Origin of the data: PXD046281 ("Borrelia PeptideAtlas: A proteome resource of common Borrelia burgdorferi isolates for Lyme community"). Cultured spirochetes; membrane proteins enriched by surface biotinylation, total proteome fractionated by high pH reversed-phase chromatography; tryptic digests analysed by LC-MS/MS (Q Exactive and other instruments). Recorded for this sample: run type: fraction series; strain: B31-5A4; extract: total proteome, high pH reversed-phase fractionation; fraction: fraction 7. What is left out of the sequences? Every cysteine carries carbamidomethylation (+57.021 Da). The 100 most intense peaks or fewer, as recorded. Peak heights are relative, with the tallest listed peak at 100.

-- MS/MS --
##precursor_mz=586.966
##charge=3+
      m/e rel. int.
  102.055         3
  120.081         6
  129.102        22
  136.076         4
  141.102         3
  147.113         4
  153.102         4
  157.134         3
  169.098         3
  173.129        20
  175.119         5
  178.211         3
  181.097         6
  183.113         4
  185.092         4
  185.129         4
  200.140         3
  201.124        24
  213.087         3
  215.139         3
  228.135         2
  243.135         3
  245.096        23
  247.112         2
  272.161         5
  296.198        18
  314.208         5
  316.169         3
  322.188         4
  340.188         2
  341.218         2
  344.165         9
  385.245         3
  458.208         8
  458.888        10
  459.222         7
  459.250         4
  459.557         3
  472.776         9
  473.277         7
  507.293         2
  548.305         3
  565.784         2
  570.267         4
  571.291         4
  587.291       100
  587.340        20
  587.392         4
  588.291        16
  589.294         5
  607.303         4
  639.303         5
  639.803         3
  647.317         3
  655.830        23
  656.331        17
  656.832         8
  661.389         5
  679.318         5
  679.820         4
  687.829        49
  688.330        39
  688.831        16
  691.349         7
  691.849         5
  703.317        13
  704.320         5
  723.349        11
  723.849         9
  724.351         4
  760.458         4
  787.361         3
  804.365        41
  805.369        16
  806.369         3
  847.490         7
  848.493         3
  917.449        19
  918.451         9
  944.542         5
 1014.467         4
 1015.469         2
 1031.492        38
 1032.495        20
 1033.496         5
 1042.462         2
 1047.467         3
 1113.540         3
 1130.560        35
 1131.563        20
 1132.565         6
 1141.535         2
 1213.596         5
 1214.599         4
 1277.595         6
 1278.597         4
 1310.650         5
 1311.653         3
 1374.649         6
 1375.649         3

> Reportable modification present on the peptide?
Yes (oxidation on M6).

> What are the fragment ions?
ion	m/z
E immonium	102.06
F immonium	120.08
int. AP-CO	141.10
int. IA-CO	157.13
int. AP	169.10
a2	173.13
y1	175.12
b2-H2O	183.11
int. IA	185.13
int. NI-CO	200.14
b2	201.12
int. IT	215.14
int. NI	228.14
int. PM[Oxidation]	245.10
int. M[Oxidation]V	247.11
int. SIA	272.16
b3-H2O	296.20
b3	314.21
y2	322.19
int. PM[Oxidation]V	344.17
b4	385.25
int. PM[Oxidation]VN	458.21
y3	459.25
y9 2+	565.78
int. PM[Oxidation]VNI	571.29
y10-CH4SO 2+	607.30
y10 2+	639.30
y10 2+ isotope	639.80
y11-CH4SO 2+	655.83
y11-CH4SO 2+ isotope	656.33
y11-CH4SO 2+ 2nd isotope	656.83
y11-NH3 2+	679.32
y11-NH3 2+ isotope	679.82
y11 2+	687.83
y11 2+ isotope	688.33
y11 2+ 2nd isotope	688.83
y12-CH4SO 2+	691.35
y12-CH4SO 2+ isotope	691.85
y5	703.32
y5 isotope	704.32
y12 2+	723.35
y12 2+ isotope	723.85
y12 2+ 2nd isotope	724.35
y6	804.37
y6 isotope	805.37
y6 2nd isotope	806.37
y7	917.45
y7 isotope	918.45
y8-NH3	1014.47
y8-NH3 isotope	1015.47
y8	1031.49
y8 isotope	1032.50
y8 2nd isotope	1033.50
y9-NH3	1113.54
y9	1130.56
y9 isotope	1131.56
y9 2nd isotope	1132.57
y10-CH4SO	1213.60
y10-CH4SO isotope	1214.60
y10	1277.60
y10 isotope	1278.60
y11-CH4SO	1310.65
y11-CH4SO isotope	1311.65
y11	1374.65
y11 isotope	1375.65

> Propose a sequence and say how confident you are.
ISIAPM[Oxidation]VNITDEHFR
ID confidence: firm
Other candidates: none close